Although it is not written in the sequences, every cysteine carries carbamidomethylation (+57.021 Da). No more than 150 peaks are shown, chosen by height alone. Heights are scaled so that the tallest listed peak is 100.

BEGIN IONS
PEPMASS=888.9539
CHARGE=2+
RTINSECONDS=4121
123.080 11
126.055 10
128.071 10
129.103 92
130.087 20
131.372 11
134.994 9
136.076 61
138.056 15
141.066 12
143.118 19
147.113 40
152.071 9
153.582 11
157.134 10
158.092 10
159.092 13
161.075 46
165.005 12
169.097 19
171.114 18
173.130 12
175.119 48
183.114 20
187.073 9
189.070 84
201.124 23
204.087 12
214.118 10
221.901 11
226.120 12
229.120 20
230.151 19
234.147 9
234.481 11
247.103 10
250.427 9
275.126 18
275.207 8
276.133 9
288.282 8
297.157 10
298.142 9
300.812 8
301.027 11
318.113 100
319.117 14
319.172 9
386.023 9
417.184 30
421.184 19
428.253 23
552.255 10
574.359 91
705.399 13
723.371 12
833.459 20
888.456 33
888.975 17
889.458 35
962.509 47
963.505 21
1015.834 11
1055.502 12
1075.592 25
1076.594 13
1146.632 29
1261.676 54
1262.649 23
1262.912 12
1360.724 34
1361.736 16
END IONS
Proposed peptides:
  GMEVVDAIEQMPTTKK (secure)
Theoretical neutral mass: 1775.8798 Da | Matched intensity: 56% | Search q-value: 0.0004 | From protein: Peptidyl-prolyl cis-trans isomerase (ppiB, Q1PYD2) | Position in protein: 155-170 | Species: Kuenenia stuttgartiensis | Measured neutral mass: 1775.893 Da | Order taken from the database: G1-M2, P12-T14
Fragment matches: y1-H2O 129.103, y1-NH3 130.087, y1 147.113, a2 161.075, internal DA 187.073, b2 189.070, internal EV-CO 201.124, internal EV 229.120, internal TK 230.151, y2 275.207, b3 318.113, b3 iso1 319.117, b4 417.184, internal PTTK 428.253, y5 574.359, y6 705.399, y7 833.459, y8 962.509, y8 iso1 963.505, y9 1075.592, y9 iso1 1076.594, y10 1146.632, y11 1261.676, y12 1360.724, y12 iso1 1361.736

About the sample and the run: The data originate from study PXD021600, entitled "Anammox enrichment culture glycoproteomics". Species listed for the study: Candidatus Kuenenia stuttgartensis and Candidatus Brocadia sapporoensis. Conditions of this sample: material: enrichment culture biomass. The protease used was trypsin. Spectra from Q Exactive, fragmentation method HCD.